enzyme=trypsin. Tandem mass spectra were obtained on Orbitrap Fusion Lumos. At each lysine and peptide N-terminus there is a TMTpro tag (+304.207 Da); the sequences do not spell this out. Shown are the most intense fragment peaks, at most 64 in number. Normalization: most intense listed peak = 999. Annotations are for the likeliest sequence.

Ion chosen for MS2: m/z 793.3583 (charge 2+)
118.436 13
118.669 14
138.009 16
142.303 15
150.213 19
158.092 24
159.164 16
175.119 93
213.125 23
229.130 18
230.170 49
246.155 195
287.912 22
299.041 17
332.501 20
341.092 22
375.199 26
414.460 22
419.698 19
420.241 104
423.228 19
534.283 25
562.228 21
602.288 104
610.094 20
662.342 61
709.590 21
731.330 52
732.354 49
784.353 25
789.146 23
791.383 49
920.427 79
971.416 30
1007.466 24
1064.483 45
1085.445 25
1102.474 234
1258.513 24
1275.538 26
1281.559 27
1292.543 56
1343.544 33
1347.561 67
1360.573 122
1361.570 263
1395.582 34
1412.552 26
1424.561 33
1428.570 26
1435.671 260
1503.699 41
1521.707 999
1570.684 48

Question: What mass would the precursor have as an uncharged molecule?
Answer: Mass (neutral) 1584.702 Da, computed as (m/z − 1.00728) × 2.

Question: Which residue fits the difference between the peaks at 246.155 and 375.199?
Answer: The two peaks differ by 129.044; this matches glutamate (E), residue mass 129.043.

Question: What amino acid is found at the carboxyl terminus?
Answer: R, arginine.

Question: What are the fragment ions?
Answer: 175.119 (y1 +R), 246.155 (y2 +A), 375.199 (y3 +E), 420.241 (b1 +D), 534.283 (b2 +N), 662.342 (b3 +Q), 791.383 (b4 +E), 920.427 (b5 +E), 1007.466 (b6 +S), 1064.483 (b7 +G), 158.092 (y1-NH3), 229.130 (y2-NH3), 562.228 (y5-NH3), 602.288 (y6-CH4SO), 731.330 (y7-CH4SO), 1102.474 (y10-CH4SO), 784.353 (precursor-H2O^2)

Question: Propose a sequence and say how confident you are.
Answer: DNQEESGM[Oxidation]EAR, 99%

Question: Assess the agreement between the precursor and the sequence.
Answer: Since the calculated m/z is 793.3578, the error works out to +0.6 ppm.